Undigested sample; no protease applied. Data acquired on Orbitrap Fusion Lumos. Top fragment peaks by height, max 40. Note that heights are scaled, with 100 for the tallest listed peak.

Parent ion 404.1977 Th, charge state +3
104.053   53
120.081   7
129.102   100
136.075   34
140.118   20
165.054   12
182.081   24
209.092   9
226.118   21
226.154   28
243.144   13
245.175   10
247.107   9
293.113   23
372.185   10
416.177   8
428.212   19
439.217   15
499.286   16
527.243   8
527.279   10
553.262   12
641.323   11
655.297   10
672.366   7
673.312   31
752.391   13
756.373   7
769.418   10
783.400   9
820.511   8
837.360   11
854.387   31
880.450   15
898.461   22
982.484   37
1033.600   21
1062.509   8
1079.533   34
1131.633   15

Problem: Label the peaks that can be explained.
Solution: y1 +Y at 182.081; y3 +KE at 439.217; y4 +N at 553.262; y7 +SDV at 854.387; y8 +K at 982.484; y9 +P at 1079.533; y2-H2O at 293.113; y7-NH3 at 837.360; y9-NH3 at 1062.509; int NKE at 372.185; int SDVN at 416.177; int PKSD at 428.212; int PKSDV at 527.279; int PKSDVN at 641.323; M immonium at 104.053; Y immonium at 136.075

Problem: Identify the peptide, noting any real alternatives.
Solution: MPKSDVNKEY
Estimated confidence: 0.99